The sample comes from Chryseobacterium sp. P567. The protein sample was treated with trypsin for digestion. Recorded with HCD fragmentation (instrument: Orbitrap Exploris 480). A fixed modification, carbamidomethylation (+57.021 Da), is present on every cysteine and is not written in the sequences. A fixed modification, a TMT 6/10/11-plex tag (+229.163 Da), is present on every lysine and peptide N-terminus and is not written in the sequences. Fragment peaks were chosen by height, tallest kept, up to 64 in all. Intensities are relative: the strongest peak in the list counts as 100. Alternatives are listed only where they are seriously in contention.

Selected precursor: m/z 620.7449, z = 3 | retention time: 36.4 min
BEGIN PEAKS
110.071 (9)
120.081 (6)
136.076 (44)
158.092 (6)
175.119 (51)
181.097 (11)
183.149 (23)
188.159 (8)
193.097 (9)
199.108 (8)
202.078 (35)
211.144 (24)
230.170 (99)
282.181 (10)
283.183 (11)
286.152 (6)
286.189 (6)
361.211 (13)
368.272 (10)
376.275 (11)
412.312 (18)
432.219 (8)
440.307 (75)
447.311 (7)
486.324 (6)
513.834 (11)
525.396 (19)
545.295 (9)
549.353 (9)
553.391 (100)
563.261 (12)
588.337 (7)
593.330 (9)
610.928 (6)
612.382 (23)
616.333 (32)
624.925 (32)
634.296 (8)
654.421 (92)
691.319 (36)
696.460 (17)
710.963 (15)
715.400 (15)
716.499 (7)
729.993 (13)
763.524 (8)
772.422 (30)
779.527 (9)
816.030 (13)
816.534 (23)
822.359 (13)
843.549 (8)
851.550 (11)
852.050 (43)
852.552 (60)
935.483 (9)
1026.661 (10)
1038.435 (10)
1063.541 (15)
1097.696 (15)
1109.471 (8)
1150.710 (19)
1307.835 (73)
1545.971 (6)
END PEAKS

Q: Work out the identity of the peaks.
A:
| m/z | ion |
|---|---|
| 175.119 | y1+ |
| 612.382 | y5+ |
| 1026.661 | y7+ |
| 513.834 | y7++ |
| 1097.696 | y8+ |
| 549.353 | y8++ |
| 1307.835 | y10+ |
| 654.421 | y10++ |
| 710.963 | y11++ |
| 440.307 | b2+ |
| 553.391 | b3+ |
| 763.524 | b5+ |
| 624.925 | b8++ |
| 729.993 | b10++ |
| 779.527 | b11++ |
| 843.549 | b12++ |
| 158.092 | y1-NH3+ |
| 286.152 | y2-NH3+ |
| 412.312 | a2+ |
| 525.396 | a3+ |
| 183.149 | internal-IP-CO |
| 211.144 | internal-IP |
| 282.181 | internal-PIA |
| 486.324 | internal-AGK |
| 696.460 | internal-PIAGK |
| 230.170 | intact tag |

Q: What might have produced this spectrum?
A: PLIPIAGKPIVQR
Chance of being right: 0.99
Alternative assignments: -

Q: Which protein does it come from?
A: Nucleotidyltransferase (EU348_19880, A0A411DSG1, Chryseobacterium indologenes), residues 24 to 36; it is shared, with other genes numbering 5.

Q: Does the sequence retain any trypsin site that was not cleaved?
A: The peptide contains none.

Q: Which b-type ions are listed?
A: b2, b3, b5, b8, b10, b11 and b12.